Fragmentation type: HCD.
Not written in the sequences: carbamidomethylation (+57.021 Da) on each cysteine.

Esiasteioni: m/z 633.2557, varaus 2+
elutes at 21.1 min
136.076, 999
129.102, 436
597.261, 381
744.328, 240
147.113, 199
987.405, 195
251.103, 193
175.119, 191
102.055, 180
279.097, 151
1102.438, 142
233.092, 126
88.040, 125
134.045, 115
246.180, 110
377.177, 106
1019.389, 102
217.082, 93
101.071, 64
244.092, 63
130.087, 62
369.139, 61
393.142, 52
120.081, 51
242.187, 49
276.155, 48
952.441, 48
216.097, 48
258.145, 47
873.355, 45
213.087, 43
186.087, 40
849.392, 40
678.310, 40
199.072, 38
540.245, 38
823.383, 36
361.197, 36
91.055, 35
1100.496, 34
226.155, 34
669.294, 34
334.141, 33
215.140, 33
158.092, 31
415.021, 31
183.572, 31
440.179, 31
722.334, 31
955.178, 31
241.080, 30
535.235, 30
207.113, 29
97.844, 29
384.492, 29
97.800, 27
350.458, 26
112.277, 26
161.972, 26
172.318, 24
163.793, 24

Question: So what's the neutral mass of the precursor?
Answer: Applying (m/z − 1.00728) × 2 yields 1264.497 Da.

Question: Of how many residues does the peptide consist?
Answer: A total of 10 residues.

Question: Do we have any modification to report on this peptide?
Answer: Yes. Reportable: deamidation on N9.

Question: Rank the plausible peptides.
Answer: YDNEFGYSN[Deamidated]R [99%]

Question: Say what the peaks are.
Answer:
175.119: y1
377.177: y3
540.245: y4
597.261: y5
744.328: y6
987.405: y8
1102.438: y9
279.097: b2
393.142: b3
158.092: y1-NH3
251.103: a2
216.097: int NE-CO
244.092: int NE
334.141: int EFG
88.040: immonium D
102.055: immonium E
120.081: immonium F
136.076: immonium Y